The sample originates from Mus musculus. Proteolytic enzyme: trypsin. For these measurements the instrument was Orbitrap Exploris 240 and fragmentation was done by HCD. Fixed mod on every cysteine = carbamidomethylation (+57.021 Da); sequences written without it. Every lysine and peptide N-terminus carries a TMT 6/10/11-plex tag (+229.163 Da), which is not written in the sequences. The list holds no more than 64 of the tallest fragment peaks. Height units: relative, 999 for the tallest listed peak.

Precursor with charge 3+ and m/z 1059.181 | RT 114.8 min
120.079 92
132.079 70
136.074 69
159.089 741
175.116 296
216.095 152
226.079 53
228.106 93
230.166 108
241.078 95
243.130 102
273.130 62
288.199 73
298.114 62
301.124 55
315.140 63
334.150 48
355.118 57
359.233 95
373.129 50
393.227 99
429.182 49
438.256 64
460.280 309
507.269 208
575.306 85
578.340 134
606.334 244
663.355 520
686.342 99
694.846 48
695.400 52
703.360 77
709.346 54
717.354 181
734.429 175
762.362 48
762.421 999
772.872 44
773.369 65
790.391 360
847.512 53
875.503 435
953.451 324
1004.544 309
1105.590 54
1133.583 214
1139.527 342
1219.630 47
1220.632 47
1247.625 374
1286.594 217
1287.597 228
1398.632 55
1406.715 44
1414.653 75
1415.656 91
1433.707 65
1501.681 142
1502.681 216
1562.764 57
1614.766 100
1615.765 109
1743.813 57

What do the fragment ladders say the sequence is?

Neutral mass 3174.521 Da (precursor m/z 1059.181, 3+).

y ions, from the C-terminus, starting at water plus a proton (19.018):
y1 175.116: +156.098 = R
y2 288.199: +113.083 = L/I
y3 359.233: +71.034 = A
y4 460.280: +101.047 = T
y5 575.306: +115.026 = D
y6 703.360: +128.054 = Q
y7 790.391: +87.031 = S
y8 953.451: +163.060 = Y
y9 1139.527: +186.076 = W
y10 1286.594: +147.067 = F
y11 1414.653: +128.059 = Q
y12 1501.681: +87.028 = S
y13 1614.766: +113.085 = L/I
From: last y ion; to: whole peptide (MH+); difference: 1560.76 = a stretch that the mass alone does not identify

Reading the b ions from the N-terminus, with a proton (1.007) as the start:
b1 393.227: +392.220 = Y with the terminal +229.16
b2 507.269: +114.042 = N
b3 606.334: +99.065 = V
b4 663.355: +57.021 = G
b5 762.421: +99.066 = V
b6 875.503: +113.082 = L/I
b7 1004.544: +129.041 = E
b8 1133.583: +129.039 = E
b9 1247.625: +114.042 = N
b10 1433.707: +186.082 = W

b 1433.707 plus y 1614.766 differs from the neutral mass plus two protons by 128.06 = Q

Match: YNVGVIEENWQLSQFWYSQDTALR, calculated mass 3174.561 Da. The masses do not tell L from I, so that choice is not read from the ladders.

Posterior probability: 99%
Ions assigned:
- immonium F, 120.079
- immonium Y, 136.074
- immonium W, 159.089
- y1, 175.116
- int SQ, 216.095
- tag ion, 230.166
- int IE, 243.130
- int NW-CO, 273.130
- y2, 288.199
- int NW, 301.124
- int WQ, 315.140
- int FW, 334.150
- int EEN-H2O, 355.118
- y3, 359.233
- int EEN, 373.129
- b1, 393.227
- int NWQ, 429.182
- y4, 460.280
- b2, 507.269
- y5, 575.306
- a3, 578.340
- b3, 606.334
- b4, 663.355
- y6-NH3, 686.342
- y6, 703.360
- a5, 734.429
- b5, 762.421
- y7-NH3, 773.369
- y7, 790.391
- a6, 847.512
- b6, 875.503
- y8, 953.451
- b7, 1004.544
- a8, 1105.590
- b8, 1133.583
- y9, 1139.527
- a9, 1219.630
- a9 M+1, 1220.632
- b9, 1247.625
- y10, 1286.594
- y10 M+1, 1287.597
- y11, 1414.653
- y11 M+1, 1415.656
- b10, 1433.707
- y12, 1501.681
- y12 M+1, 1502.681
- y13, 1614.766
- y13 M+1, 1615.765